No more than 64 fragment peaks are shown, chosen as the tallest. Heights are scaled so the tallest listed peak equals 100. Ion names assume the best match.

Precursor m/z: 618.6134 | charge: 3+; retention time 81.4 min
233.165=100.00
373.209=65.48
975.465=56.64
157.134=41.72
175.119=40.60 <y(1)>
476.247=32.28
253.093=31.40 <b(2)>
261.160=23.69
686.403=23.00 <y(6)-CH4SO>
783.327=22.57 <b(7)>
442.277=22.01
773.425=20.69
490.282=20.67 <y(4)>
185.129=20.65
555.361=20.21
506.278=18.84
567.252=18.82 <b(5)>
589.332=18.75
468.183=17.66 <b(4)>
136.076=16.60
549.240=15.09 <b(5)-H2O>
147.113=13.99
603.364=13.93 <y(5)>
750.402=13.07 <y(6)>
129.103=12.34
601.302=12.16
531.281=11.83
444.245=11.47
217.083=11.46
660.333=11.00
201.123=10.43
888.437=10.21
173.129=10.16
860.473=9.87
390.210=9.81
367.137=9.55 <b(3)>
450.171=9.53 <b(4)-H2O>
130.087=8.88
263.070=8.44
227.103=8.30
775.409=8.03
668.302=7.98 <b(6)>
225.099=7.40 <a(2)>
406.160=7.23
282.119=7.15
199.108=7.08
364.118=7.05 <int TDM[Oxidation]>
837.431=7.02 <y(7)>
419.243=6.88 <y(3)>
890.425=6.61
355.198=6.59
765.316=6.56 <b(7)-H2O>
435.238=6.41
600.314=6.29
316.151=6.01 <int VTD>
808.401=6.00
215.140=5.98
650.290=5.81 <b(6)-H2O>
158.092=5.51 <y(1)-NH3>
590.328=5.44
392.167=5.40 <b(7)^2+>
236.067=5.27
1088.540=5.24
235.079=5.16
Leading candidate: DHNTVTDM[Oxidation]SSM[Oxidation]IALMR - secure
Formula: C73H124N22O28S3
Calculated mass: 1852.8118 Da
Intensity explained: 30%
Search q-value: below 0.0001
From protein: Putative phospholipase B-like 1 (Y37D8A.2, Q9XWV2)
Position in protein: 424-439
Neutral mass: 1852.818 Da
Order not shown by the fragments: D1-H2, M8-S9, L14-M15

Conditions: Species listed for the study: Caenorhabditis elegans and Homo sapiens. The protein sample was treated with trypsin for digestion. MS2 spectra: HCD, acquired on Q Exactive HF.